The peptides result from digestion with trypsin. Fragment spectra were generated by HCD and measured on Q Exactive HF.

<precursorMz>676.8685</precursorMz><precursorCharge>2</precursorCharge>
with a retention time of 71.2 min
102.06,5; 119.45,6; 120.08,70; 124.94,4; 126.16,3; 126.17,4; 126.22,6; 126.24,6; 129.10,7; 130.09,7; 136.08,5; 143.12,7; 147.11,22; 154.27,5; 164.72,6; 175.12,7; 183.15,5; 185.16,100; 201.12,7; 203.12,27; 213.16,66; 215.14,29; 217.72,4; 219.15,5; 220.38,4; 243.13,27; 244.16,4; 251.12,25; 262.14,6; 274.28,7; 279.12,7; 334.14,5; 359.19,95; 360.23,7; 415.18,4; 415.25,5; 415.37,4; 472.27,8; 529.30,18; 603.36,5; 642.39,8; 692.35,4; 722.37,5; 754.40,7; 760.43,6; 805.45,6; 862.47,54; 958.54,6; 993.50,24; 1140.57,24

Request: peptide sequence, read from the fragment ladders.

At charge 2+, a precursor m/z of 676.8685 gives a neutral mass of 1351.722 Da.

Take water plus a proton (19.018) as the start and read the y series from the C-terminus:
y1 147.11: +128.09 = K
y2 262.14: +115.03 = D
y3 359.19: +97.05 = P
y4 472.27: +113.08 = L/I
y5 529.30: +57.03 = G
y6 642.39: +113.09 = L/I
y7 805.45: +163.06 = Y
y8 862.47: +57.02 = G
y9 993.50: +131.03 = M
y10 1140.57: +147.07 = F
From the last y ion to the whole peptide (MH+): 212.16 = a gap, perhaps L/I + V

Starting from a proton (1.007), the b series reads from the N-terminus:
b2 213.16: +212.15 = a gap, perhaps L/I + V
b3 360.23: +147.07 = F

Putting the steps together: [212.15 Da]FMGYLGLPDK. This is not a full sequence. L = Leu or Ile.

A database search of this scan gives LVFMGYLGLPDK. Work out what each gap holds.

Gap 212.15 -> LV (212.152)
The peptide's calculated mass is 1351.721 Da.

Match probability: 99%
What each peak is: Imm-F (120.08), y1-H2O (129.10), y1-NH3 (130.09), Imm-Y (136.08), y1 (147.11), a2 (185.16), b2 (213.16), int FM-CO (251.12), y2 (262.14), int FM (279.12), y3 (359.19), b3 (360.23), y4 (472.27), y5 (529.30), y6 (642.39), y7 (805.45), y8 (862.47), y9 (993.50), y10 (1140.57)